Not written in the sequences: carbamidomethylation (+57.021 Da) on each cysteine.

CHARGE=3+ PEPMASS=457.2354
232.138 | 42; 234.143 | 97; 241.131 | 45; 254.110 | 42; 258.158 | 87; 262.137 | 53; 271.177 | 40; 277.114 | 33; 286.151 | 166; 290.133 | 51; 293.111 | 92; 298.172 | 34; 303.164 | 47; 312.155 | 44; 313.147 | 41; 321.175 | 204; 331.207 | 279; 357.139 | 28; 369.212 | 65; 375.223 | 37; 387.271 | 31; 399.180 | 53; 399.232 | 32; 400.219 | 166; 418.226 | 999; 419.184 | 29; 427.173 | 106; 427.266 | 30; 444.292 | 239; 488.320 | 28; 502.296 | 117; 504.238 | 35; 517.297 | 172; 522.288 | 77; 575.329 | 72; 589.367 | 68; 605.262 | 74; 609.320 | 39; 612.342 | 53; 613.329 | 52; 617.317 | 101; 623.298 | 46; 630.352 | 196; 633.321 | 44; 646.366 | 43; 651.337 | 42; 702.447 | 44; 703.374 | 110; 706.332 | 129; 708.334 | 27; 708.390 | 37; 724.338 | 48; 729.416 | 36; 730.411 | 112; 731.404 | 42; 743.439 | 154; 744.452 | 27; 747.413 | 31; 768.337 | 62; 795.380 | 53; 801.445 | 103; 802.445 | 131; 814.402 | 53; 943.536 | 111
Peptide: ASMHPVTAMLVGR (firm)
Mods: none
Formula: C58H100N18O16S2
Matched intensity: 25%
Bonds covered: 7 of 12
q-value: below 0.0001
Protein match: Leukotriene A-4 hydrolase (Lta4h, P24527)
Location: 594-606
Protein's organism: Mus musculus
Precursor neutral mass: 1368.684 Da
Order not fixed by the main ion series: A1-H4, P5-V6, G12-R13
Explained peaks: 232.14 y2 | 331.21 y3 | 444.29 y4 | 575.33 y5 | 646.37 y6 | 747.41 y7 | 943.54 y9 | 427.17 b4 | 623.30 b6 | 312.16 b6^2+ | 724.34 b7 | 795.38 b8 | 427.27 y4-NH3 | 729.42 y7-H2O | 706.33 b7-H2O | 399.18 a4 | 298.17 internal PVT | 369.21 internal PVTA

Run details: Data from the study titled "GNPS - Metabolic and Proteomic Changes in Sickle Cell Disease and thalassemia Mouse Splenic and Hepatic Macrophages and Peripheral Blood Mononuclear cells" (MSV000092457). This one is from Mus musculus. The sample: material: spleen macrophages; health: beta-thalassemia; genotype: Hbbth3/+ (heterozygous beta1/beta2 globin deletion). Proteins were proteolysed with trypsin. What were the spectra measured on? timsTOF Pro 2.